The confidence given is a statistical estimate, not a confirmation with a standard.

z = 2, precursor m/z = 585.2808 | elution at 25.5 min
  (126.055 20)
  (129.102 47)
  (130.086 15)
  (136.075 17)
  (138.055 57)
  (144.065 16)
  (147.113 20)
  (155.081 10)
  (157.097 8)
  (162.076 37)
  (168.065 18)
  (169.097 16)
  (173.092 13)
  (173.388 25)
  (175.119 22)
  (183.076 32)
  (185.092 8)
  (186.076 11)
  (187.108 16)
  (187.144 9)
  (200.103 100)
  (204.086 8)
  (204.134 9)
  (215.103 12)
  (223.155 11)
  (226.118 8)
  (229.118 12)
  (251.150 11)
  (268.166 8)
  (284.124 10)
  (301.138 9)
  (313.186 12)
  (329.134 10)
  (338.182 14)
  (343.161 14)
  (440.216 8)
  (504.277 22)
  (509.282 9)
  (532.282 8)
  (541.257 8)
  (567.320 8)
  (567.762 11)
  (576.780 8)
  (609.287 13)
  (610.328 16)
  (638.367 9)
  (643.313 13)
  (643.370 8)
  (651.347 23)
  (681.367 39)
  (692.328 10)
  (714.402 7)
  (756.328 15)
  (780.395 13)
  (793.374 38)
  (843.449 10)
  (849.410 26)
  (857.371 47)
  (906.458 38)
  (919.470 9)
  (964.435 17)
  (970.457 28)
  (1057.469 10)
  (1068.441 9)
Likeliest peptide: AQITM[Oxidation]SDM[Oxidation]LK
Estimated confidence: 99%
Lower-ranked matches: none found
PTMs: oxidation on M5 and oxidation on M8
Theoretical neutral mass: 1168.5468 Da
Precursor mass error: +0.2 ppm
Intensity explained: 37%
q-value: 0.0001
Observed mass: 1168.547 Da
Order taken from the database: A1-Q2, S6-L9
Assigned peaks: 147.113: y1, 609.287: y5, 756.328: y6, 857.371: y7, 970.457: y8, 200.103: b2, 313.186: b3, 129.102: y1-18, 130.086: y1-17, 692.328: y6-64, 793.374: y7-64, 906.458: y8-64, 541.257: y9-17(2+), 183.076: b2-17

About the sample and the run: Sample details: organism: human gut microbiota; material: fecal microbes (stool). The protease used was trypsin. The instrument in this experiment was Orbitrap Fusion; ions were fragmented by HCD.